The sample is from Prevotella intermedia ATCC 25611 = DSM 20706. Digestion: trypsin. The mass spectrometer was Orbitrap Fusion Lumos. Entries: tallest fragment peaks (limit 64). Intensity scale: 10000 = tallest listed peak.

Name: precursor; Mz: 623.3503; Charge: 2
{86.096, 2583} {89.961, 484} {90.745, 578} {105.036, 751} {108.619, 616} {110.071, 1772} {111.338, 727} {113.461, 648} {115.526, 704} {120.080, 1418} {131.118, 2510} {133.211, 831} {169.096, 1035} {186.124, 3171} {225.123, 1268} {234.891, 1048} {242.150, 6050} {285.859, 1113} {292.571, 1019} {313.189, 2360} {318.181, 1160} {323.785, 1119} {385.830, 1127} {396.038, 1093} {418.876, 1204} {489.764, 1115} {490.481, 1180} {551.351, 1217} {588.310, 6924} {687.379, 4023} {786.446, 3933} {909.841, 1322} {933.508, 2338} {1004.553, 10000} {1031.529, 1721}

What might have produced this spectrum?
LQAFVVPSQTR, 99%

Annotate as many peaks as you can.
86.096 -> imm. L/I, 120.080 -> imm. F, 225.123 -> b2-NH3, 242.150 -> b2, 313.189 -> b3, 318.181 -> internal AFV, 588.310 -> y5, 687.379 -> y6, 786.446 -> y7, 933.508 -> y8, 1004.553 -> y9

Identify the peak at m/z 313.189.
m/z 313.189 represents b3, namely the first 3 residues (LQA), charge 1+.